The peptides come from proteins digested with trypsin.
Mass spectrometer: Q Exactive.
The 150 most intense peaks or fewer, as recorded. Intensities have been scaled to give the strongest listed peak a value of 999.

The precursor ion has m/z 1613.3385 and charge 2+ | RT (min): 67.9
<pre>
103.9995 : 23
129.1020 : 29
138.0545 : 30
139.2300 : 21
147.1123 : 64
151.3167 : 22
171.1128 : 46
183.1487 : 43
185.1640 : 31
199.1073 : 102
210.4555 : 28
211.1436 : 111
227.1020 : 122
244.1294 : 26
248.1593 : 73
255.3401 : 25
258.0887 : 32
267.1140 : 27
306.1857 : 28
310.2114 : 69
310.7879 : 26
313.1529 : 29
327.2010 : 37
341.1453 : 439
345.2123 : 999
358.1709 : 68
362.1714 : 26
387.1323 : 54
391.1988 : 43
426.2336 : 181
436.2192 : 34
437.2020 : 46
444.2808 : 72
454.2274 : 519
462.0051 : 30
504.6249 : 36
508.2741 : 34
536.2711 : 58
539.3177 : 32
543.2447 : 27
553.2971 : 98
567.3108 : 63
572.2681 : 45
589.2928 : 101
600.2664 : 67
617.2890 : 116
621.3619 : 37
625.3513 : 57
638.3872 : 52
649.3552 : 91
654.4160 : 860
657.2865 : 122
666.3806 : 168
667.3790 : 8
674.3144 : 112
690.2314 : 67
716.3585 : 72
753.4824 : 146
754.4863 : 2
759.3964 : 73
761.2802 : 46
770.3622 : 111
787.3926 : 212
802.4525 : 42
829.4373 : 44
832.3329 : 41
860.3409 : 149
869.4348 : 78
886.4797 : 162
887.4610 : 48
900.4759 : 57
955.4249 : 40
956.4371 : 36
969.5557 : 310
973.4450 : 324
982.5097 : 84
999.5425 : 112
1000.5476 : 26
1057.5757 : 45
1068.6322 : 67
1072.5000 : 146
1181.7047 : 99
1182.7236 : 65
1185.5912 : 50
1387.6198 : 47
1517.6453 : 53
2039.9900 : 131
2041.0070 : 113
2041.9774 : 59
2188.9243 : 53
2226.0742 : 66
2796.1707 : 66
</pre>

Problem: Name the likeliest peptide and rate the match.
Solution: VLPENIYGIGEPC[+57.0215]ETSDAVLVSEVPLVPTK [99%]

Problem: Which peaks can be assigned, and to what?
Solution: y1 at 147.1123; y2 at 248.1593; y3 at 345.2123; y4 at 444.2808; y6 at 654.4160; y7 at 753.4824; y9 at 969.5557; y10 at 1068.6322; y11 at 1181.7047; b3 at 310.2114; b5 at 553.2971; b6 at 666.3806; b7 at 829.4373; b9 at 999.5425; y1-H2O at 129.1020; y3-H2O at 327.2010; b5-NH3 at 536.2711; b6-NH3 at 649.3552; b8-NH3 at 869.4348; b9-NH3 at 982.5097; a2 at 185.1640; a6 at 638.3872; int. GI at 171.1128; int. LP-CO at 183.1487; int. PT at 199.1073; int. LP at 211.1436; int. PE at 227.1020; int. PC[+57.0215] at 258.0887; int. PEN at 341.1453; int. EPC[+57.0215] at 387.1323; int. NIY at 391.1988; int. LPEN at 454.2274; int. PENIY at 617.2890; int. PENIYG at 674.3144; b6 isotope at 667.3790; y7 isotope at 754.4863; b9 isotope at 1000.5476

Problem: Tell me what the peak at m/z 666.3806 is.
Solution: At m/z 666.3806: b6, corresponding to the first 6 residues (VLPENI), charge 1+.

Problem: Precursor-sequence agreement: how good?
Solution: +3.0 ppm, based on a calculated m/z of 1613.3336.

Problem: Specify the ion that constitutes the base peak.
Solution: It is y3 at m/z 345.2123: the last 3 residues (PTK), charge 1+.

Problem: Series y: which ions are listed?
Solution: y1, y2, y3, y4, y6, y7, y9, y10 and y11.